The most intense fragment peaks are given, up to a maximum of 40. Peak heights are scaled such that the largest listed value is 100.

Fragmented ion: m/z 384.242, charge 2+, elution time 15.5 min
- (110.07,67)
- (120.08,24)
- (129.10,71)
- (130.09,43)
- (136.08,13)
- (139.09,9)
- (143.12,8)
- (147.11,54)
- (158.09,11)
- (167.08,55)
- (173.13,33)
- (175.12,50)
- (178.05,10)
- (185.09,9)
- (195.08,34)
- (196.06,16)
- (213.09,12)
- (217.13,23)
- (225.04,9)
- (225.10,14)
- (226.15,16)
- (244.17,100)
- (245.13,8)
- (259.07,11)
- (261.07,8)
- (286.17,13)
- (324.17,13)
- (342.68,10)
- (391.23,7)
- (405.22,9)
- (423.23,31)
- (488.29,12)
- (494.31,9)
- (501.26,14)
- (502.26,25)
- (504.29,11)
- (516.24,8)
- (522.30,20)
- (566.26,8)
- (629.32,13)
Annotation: 147.11 = y1 | 225.10 = b2 | 324.17 = b3 | 423.23 = b4 | 522.30 = b5 | 129.10 = y1-H2O | 130.09 = y1-NH3 | 405.22 = b4-H2O | 504.29 = b5-H2O | 494.31 = a5 | 286.17 = internal SVV | 110.07 = immonium H
Interpretation: HSVVVVK
Assignment confidence: confident, 98%
Alternative assignments: none close
PTMs: none; Molecular formula: C35H62N10O9; Monoisotopic mass: 766.4701 Da; Bonds covered: 5 of 6; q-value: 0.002; Termini: one end was not made by the enzyme

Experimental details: The proteins had been digested by trypsin. How were the spectra acquired? On Q Exactive, using HCD.